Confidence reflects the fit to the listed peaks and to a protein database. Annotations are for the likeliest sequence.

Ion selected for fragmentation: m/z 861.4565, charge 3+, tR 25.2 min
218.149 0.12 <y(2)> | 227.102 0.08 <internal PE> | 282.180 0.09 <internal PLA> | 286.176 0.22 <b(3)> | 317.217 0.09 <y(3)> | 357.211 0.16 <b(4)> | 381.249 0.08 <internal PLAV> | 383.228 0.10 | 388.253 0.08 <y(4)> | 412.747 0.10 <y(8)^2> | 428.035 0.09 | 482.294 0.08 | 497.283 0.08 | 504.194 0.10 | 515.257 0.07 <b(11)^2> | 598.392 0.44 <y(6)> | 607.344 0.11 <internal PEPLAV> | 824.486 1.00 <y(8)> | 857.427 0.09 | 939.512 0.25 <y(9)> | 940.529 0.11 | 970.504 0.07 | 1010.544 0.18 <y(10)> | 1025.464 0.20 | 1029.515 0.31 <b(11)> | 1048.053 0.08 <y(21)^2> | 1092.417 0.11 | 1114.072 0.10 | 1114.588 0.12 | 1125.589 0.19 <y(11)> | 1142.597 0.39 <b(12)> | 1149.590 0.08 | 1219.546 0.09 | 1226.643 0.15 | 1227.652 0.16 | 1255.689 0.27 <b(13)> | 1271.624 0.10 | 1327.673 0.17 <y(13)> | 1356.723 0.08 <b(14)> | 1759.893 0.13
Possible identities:
1) TALAMGGDRGVLITTDADPEPLAVAK - 99%
PTMs: none
Molecular formula: C111H188N30O38S
Monoisotopic mass: 2581.3422 Da
Matched intensity: 70%
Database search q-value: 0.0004
Protein: Electron transfer flavoprotein subunit beta (CCNA_00764, A0A0H3C4K0)
Organism: Caulobacter vibrioides
Neutral mass: 2581.348 Da
Stretches of unproven order: T1-L3, G6-V11, P19-E20, P21-L22, A25-K26

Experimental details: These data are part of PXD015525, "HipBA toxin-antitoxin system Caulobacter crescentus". The sample originates from Caulobacter vibrioides NA1000. Sample details: strain: NA1000; material: cells; genotype: wild type; time: exponential phase; medium: PYE; extract: SCX fraction, IMAC phosphopeptide enrichment. enzyme=trypsin. MS instrument: Q Exactive | fragmentation: HCD.